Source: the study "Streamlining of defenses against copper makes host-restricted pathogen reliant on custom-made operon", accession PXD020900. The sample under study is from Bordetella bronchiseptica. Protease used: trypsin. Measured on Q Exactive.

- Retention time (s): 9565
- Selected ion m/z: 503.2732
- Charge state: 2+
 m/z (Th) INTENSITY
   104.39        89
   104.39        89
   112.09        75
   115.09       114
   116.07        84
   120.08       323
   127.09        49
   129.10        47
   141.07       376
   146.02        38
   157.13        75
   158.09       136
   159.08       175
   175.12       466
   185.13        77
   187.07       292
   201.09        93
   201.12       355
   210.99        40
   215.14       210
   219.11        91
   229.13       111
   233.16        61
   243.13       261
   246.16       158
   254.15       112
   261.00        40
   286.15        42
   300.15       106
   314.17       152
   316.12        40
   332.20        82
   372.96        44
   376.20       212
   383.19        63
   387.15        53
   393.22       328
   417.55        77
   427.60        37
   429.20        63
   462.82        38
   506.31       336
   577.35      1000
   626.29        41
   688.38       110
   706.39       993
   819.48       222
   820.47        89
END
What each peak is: 112.09 imm R-NH3, 120.08 imm F, 157.13 int. AI-CO, 158.09 y1-NH3, 159.08 a2, 175.12 y1, 185.13 int. AI, 187.07 b2, 201.09 int. EA, 215.14 int. IE-CO, 219.11 int. FA, 229.13 y2-NH3, 243.13 int. IE, 246.16 y2, 300.15 b3, 314.17 int. IEA, 332.20 int. AIF, 376.20 y3-NH3, 393.22 y3, 429.20 b4, 506.31 y4, 577.35 y5, 688.38 y6-H2O, 706.39 y6, 819.48 y7
Interpretation: ADIEAIFAR
Estimated confidence: 0.99
Modifications: none; Chemical formula: C45H72N12O14; Calculated monoisotopic mass: 1004.5291 Da; Bond coverage: 7 of 8; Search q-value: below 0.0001; From protein: Thioesterase domain-containing protein (L490_0931, A0ABR4RFY2); Position in protein: 12-20; Protein's organism: Bordetella bronchiseptica; Precursor neutral mass: 1004.532 Da